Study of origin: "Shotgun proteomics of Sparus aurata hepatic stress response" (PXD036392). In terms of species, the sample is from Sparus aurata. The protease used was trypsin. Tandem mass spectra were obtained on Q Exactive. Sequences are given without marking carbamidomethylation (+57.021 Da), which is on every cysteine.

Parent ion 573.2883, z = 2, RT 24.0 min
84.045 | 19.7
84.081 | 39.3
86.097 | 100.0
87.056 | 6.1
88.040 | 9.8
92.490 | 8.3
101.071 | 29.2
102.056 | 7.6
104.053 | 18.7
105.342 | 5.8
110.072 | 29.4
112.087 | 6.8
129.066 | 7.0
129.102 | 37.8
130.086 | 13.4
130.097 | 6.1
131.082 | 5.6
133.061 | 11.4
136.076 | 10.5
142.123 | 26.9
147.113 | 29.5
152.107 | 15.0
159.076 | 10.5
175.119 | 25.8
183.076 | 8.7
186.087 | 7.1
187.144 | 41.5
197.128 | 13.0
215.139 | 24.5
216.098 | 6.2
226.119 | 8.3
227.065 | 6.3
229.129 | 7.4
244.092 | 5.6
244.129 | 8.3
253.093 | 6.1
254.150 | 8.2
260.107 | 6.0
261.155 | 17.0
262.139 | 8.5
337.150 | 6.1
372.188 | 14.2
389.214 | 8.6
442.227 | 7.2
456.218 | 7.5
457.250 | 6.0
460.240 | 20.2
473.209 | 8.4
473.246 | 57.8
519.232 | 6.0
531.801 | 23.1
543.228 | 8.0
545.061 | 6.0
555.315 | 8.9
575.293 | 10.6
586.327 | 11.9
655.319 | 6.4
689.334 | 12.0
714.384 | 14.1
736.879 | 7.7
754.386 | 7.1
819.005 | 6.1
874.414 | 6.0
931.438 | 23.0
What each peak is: 147.113 y1, 261.155 y2, 389.214 y3, 575.293 y4, 689.334 y5, 874.414 y7, 931.438 y8, 215.139 b2, 129.102 y1-H2O, 130.086 y1-NH3, 244.129 y2-NH3, 372.188 y3-NH3, 197.128 b2-H2O, 254.150 b3-H2O, 187.144 a2, 216.098 int TGG, 543.228 int NWQN, 84.045 imm. Q-NH3, 84.081 imm. K-NH3, 86.097 imm. L/I, 87.056 imm. N, 101.071 imm. Q
Plausible peptides:
1. LTGGQNWQNK | 99%
PTMs: none
Chemical formula: C49H76N16O16
Calculated mass: 1144.5625 Da
Error: -0.4 ppm
Matched intensity: 50%
Cleavages seen: 7 of 9
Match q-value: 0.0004
Protein match: Phosphatidylinositol-binding clathrin assembly protein (si:ch211-200p22.4, A0A671VWH4)
Observed mass: 1144.562 Da
Residues whose order the peaks leave open: L1-T2, G4-Q5